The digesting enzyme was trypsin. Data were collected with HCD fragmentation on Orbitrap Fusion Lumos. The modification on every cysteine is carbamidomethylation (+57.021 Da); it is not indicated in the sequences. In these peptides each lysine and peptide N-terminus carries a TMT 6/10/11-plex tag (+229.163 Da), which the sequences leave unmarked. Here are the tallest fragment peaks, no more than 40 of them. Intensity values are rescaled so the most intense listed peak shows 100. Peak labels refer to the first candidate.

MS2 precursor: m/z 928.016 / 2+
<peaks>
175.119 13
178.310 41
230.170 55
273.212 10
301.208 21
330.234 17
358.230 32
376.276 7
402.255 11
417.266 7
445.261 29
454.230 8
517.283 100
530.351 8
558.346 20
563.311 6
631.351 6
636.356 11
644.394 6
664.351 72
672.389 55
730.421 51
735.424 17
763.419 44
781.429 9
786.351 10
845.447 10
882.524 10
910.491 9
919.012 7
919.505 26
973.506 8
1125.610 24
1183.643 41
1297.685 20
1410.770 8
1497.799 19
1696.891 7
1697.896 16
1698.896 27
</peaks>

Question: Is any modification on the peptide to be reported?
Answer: No, none to report.

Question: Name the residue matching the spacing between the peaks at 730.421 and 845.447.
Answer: It works out to 115.026, which fits aspartate (D) (residue mass 115.027).

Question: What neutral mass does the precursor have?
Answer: 1854.017 Da, i.e. (m/z − 1.00728) × 2.

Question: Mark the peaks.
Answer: {"175.119": "y1", "631.351": "y6", "730.421": "y7", "845.447": "y8", "973.506": "y9", "1183.643": "y11", "1297.685": "y12", "1410.770": "y13", "1497.799": "y14", "358.230": "b1", "445.261": "b2", "558.346": "b3", "672.389": "b4", "882.524": "b6", "1125.610": "b8", "330.234": "a1", "417.266": "a2", "530.351": "a3", "644.394": "a4", "919.012": "parent-H2O(2+)", "919.505": "parent-NH3(2+)", "454.230": "int. PLQD", "230.170": "whole tag"}

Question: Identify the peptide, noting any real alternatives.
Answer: QSLNPLQDVAANISR
Probability correct: 0.99
Next best: none close

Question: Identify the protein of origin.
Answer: Probable plastid-lipid-associated protein 3, chloroplastic (PAP3, O82291), residues 310 to 324.

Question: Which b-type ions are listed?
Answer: b1, b2, b3, b4, b6 and b8.

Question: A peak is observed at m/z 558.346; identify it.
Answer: The signal at m/z 558.346 corresponds to b3, namely the first 3 residues (QSL), charge 1+.

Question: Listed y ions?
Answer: y1, y6, y7, y8, y9, y11, y12, y13 and y14.